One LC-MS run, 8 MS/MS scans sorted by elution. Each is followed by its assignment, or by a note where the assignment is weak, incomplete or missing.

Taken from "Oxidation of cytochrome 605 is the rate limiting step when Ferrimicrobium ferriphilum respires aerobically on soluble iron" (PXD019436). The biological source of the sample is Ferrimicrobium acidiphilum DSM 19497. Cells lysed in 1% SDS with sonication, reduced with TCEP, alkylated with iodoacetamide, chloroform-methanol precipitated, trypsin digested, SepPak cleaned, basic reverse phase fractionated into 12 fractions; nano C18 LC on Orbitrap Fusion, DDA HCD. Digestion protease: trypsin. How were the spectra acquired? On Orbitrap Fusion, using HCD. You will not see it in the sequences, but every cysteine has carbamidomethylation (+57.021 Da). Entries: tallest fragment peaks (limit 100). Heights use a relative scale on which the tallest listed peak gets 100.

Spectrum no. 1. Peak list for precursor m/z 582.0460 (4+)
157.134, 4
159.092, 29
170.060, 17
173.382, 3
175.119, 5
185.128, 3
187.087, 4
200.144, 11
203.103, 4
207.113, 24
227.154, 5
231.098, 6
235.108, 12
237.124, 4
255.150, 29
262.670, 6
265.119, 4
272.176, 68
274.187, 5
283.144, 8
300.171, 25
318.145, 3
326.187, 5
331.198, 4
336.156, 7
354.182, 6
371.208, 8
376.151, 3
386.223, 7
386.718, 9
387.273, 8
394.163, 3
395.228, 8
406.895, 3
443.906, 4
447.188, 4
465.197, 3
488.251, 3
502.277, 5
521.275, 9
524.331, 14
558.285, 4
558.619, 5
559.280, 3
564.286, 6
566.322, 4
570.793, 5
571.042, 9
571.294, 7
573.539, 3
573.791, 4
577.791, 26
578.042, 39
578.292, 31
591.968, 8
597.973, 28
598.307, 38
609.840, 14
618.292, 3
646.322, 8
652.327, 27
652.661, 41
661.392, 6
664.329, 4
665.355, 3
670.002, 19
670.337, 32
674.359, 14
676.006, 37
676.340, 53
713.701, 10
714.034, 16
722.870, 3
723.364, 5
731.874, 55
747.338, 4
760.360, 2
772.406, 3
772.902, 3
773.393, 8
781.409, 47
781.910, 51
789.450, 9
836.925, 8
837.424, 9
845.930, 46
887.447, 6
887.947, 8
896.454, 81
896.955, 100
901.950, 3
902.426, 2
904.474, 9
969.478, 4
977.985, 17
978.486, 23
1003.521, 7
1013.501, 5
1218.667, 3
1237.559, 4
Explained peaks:
m/z 175.119: y1 +R
m/z 274.187: y2 +V
m/z 387.273: y3 +I
m/z 524.331: y4 +H
m/z 262.670: y4++
m/z 661.392: y5 +H
m/z 331.198: y5++
m/z 789.450: y6 +Q
m/z 395.228: y6++
m/z 904.474: y7 +D
m/z 502.277: y8++ +V
m/z 566.322: y9++ +K
m/z 1218.667: y10 +S
m/z 609.840: y10++
m/z 406.895: y10+++
m/z 674.359: y11++ +E
m/z 731.874: y12++ +D
m/z 488.251: y12+++
m/z 781.409: y13++ +V
m/z 521.275: y13+++
m/z 845.930: y14++ +E
m/z 564.286: y14+++
m/z 896.454: y15++ +T
m/z 597.973: y15+++
m/z 977.985: y16++ +Y
m/z 652.327: y16+++
m/z 1013.501: y17++ +A
m/z 676.006: y17+++
m/z 713.701: y18+++ +L
m/z 300.171: b2 +WL
m/z 371.208: b3 +A
m/z 386.718: y6-NH3++
m/z 887.447: y7-NH3
m/z 665.355: y11-H2O++
m/z 722.870: y12-H2O++
m/z 723.364: y12-NH3++
m/z 772.902: y13-NH3++
m/z 836.925: y14-H2O++
m/z 837.424: y14-NH3++
m/z 887.947: y15-NH3++
m/z 969.478: y16-NH3++
m/z 272.176: a2
m/z 577.791: precursor-NH3++++
m/z 157.134: int LA-CO
m/z 185.128: int LA
m/z 203.103: int TE-CO
m/z 207.113: int AY-CO
m/z 231.098: int TE
m/z 235.108: int AY
m/z 237.124: int YT-CO
m/z 265.119: int YT
m/z 318.145: int AYT-H2O
m/z 336.156: int AYT
m/z 376.151: int YTE-H2O
m/z 394.163: int YTE
m/z 465.197: int AYTE
m/z 159.092: imm(W)
m/z 578.042: precursor-NH3++++ isotope
m/z 578.292: precursor-NH3++++ 2nd isotope
m/z 598.307: y15+++ isotope
m/z 652.661: y16+++ isotope
m/z 676.340: y17+++ isotope
m/z 714.034: y18+++ isotope
m/z 781.910: y13++ isotope
m/z 896.955: y15++ isotope
m/z 978.486: y16++ isotope
Proposed sequence: WLAYTEVDESKVDQHHIVR (confidence 99%)
Monoisotopic mass: 2324.1549 Da; Matched intensity: 82%; Bonds covered: 18 of 18; Protein match: Prolyl tripeptidyl peptidase (ptpA2, A0A0D8FVB9); Taxon: Ferrimicrobium acidiphilum; Neutral mass: 2324.155 Da; Residues whose order the peaks leave open: none

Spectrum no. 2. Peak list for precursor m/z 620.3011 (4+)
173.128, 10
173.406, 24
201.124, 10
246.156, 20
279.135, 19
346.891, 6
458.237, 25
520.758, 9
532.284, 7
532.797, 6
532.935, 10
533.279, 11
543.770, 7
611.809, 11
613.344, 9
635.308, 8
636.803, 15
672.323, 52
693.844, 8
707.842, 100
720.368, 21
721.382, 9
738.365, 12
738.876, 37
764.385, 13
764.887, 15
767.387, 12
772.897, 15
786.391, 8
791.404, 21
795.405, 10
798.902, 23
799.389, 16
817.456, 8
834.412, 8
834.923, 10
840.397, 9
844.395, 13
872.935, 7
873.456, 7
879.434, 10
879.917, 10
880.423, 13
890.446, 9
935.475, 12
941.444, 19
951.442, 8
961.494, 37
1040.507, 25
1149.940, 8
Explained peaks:
m/z 246.156: y2 +AR
m/z 458.237: y4 +PD
m/z 720.368: y6 +VY
m/z 791.404: y7 +A
m/z 951.442: y8 +C
m/z 543.770: b11++
m/z 636.803: b13++ +GE
m/z 672.323: b14++ +A
m/z 707.842: b15++ +A
m/z 764.385: b16++ +L
m/z 844.395: b17++ +C
m/z 879.917: b18++ +A
m/z 941.444: y18-H2O++
m/z 764.887: b16++ isotope
m/z 880.423: b18++ isotope
Proposed sequence: IGSSHPDHLAAGEAALCAVYPDAR (confidence 90%)
Monoisotopic mass: 2477.1758 Da; Matched intensity: 44%; Bonds covered: 9 of 23; Protein match: Mycothiol S-conjugate amidase (mca4, A0A0D8FSH4); Taxon: Ferrimicrobium acidiphilum; Neutral mass: 2477.175 Da; Residues whose order the peaks leave open: I1-A11, G12-E13, V19-Y20, P21-D22, A23-R24

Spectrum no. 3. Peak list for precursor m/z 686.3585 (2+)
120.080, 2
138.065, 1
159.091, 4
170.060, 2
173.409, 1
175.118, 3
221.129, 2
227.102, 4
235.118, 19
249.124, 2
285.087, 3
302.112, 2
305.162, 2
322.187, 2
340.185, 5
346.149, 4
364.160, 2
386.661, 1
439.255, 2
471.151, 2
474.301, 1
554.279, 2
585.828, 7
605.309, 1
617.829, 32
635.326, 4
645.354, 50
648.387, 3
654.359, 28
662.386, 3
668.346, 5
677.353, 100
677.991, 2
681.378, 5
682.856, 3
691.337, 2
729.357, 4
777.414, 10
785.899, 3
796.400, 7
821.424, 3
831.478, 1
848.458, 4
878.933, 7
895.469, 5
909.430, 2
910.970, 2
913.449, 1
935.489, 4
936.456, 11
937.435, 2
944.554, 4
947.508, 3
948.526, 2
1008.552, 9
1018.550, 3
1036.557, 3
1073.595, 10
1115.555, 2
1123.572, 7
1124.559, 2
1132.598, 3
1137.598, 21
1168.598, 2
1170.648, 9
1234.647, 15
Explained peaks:
m/z 175.118: y1 +R
m/z 322.187: y2 +F
m/z 681.378: y5 +M(+15.99)VI
m/z 796.400: y6 +D
m/z 895.469: y7 +V
m/z 1008.552: y8 +L
m/z 1137.598: y9 +E
m/z 1234.647: y10 +P
m/z 617.829: y10++
m/z 235.118: b2 +HP
m/z 364.160: b3 +E
m/z 691.337: b6 +LVD
m/z 937.435: b8 +M(+15.99)V
m/z 305.162: y2-NH3
m/z 944.554: y8-CH4SO
m/z 1073.595: y9-CH4SO
m/z 1170.648: y10-CH4SO
m/z 585.828: y10-CH4SO++
m/z 346.149: b3-H2O
m/z 654.359: precursor-CH4SO++
m/z 677.353: precursor-H2O++
m/z 227.102: int PE
m/z 340.185: int PEL
m/z 439.255: int PELV
m/z 554.279: int PELVD
m/z 120.080: imm(F)
Proposed sequence: HPELVDM(+15.99)VIFR (confidence 99%)
Monoisotopic mass: 1370.7017 Da; Matched intensity: 64%; Bonds covered: 9 of 10; Protein match: Isocitrate dehydrogenase [NADP] (icd2, A0A0D8FUQ2); Taxon: Ferrimicrobium acidiphilum; Neutral mass: 1370.702 Da; Residues whose order the peaks leave open: M7-V8
Likely interfering peptide: WDDALGMHNAGIDTSTVVR [z=3] - b2 302.112, y4 474.301, y6 662.386, y7 777.414, y9 947.508, y10 1018.550, y11 1132.598

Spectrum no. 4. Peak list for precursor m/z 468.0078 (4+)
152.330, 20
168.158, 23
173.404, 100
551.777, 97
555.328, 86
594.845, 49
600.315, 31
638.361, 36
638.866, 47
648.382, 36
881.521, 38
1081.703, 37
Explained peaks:
m/z 555.328: y5
m/z 881.521: y8 +NLV
m/z 594.845: y11++ +AVH
m/z 638.361: y12++ +S
m/z 551.777: b11++
m/z 638.866: y12++ isotope
Proposed sequence: ANHLSASAVHNLVASHIK (confidence 90%)
Monoisotopic mass: 1868.0017 Da; Matched intensity: 59%; Bonds covered: 5 of 17; Protein match: Potassium-transporting ATPase KdpC subunit (kdpC1, A0A0D8FU99); Taxon: Ferrimicrobium acidiphilum; Neutral mass: 1868.002 Da; Residues whose order the peaks leave open: A1-A6, A8-H10, L12-V13, A14-K18

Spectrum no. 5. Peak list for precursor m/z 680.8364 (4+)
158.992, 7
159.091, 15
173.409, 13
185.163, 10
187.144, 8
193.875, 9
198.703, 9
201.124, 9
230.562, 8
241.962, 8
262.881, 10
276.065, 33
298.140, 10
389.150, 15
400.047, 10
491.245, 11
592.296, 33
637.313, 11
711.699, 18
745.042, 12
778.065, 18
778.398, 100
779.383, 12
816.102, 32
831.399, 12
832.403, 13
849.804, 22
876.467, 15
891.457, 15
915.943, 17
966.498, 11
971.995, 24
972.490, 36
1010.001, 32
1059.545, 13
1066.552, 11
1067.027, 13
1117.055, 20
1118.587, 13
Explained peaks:
m/z 491.245: y5
m/z 592.296: y6 +T
m/z 891.457: y8 +LW
m/z 1059.545: y10 +PA
m/z 1010.001: y19++
m/z 1066.552: y20++ +I
m/z 1117.055: y21++ +T
m/z 745.042: y21+++
m/z 778.065: y22+++ +V
m/z 276.065: b2 +DC
m/z 389.150: b3 +I
m/z 831.399: b15++
m/z 971.995: b18++ +PAL
m/z 159.091: imm(W)
m/z 972.490: b18++ isotope
Proposed sequence: DCIVTISGISHHHGFPALWTTDAGK (confidence 90%)
Monoisotopic mass: 2719.3177 Da; Matched intensity: 44%; Bonds covered: 10 of 24; Protein match: Uncharacterized protein (FEAC_28420, A0A0D8FT56); Taxon: Ferrimicrobium acidiphilum; Neutral mass: 2719.316 Da; Residues whose order the peaks leave open: D1-C2, S7-F15, P16-A17, T21-K25

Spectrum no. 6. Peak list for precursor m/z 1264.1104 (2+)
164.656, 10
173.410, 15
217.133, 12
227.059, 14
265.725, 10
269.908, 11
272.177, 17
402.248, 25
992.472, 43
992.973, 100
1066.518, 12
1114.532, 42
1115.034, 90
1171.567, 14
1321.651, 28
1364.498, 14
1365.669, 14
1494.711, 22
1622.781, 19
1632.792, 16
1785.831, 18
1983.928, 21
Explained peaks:
m/z 402.248: y4
m/z 1365.669: y13
m/z 1494.711: y14 +E
m/z 1622.781: y15 +Q
m/z 1785.831: y16 +Y
m/z 1983.928: y18 +PT
m/z 992.472: y18++
m/z 1114.532: y20++ +PF
m/z 272.177: a2
m/z 992.973: y18++ isotope
m/z 1115.034: y20++ isotope
Proposed sequence: WIPFPTYQEGDESSFELVVAGR (confidence 90%)
Monoisotopic mass: 2526.2067 Da; Matched intensity: 73%; Bonds covered: 7 of 21; Protein match: Polyribonucleotide nucleotidyltransferase (pnp, A0A0D8FYI0); Taxon: Ferrimicrobium acidiphilum; Neutral mass: 2526.206 Da; Residues whose order the peaks leave open: W1-I2, P3-F4, P5-T6, G10-V18, V19-R22

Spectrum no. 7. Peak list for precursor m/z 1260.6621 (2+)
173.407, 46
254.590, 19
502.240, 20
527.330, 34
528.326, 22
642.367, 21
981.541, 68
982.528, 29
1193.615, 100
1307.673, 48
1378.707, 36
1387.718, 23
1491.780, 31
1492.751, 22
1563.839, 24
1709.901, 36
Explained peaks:
m/z 527.330: y5
m/z 642.367: y6 +D
m/z 981.541: y9 +PEI
m/z 1193.615: y11 +PD
m/z 1307.673: y12 +N
m/z 1378.707: y13 +A
m/z 1491.780: y14 +L
m/z 1709.901: y16 +FA
m/z 502.240: b5
m/z 528.326: int PIVFA
Proposed sequence: LMAADPIVFALANPDPEIDPALAR (confidence 90%)
Monoisotopic mass: 2519.3094 Da; Matched intensity: 72%; Bonds covered: 9 of 23; Protein match: NAD-dependent malic enzyme (FEAC_08740, A0A0D8FVY8); Taxon: Ferrimicrobium acidiphilum; Neutral mass: 2519.310 Da; Residues whose order the peaks leave open: L1-D5, P6-V8, F9-A10, P14-D15, P16-I18, P20-R24

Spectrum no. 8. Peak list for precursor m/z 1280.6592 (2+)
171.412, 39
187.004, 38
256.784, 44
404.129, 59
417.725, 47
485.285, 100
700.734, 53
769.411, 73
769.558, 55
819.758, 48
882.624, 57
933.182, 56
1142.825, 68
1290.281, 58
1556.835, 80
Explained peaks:
m/z 485.285: y4
m/z 1556.835: y14
Proposed sequence: YGVVDEEVIAEVLAMWTGIPVNR (confidence 60%); alternatively something else (confidence 40%)
Neutral mass: 2559.304 Da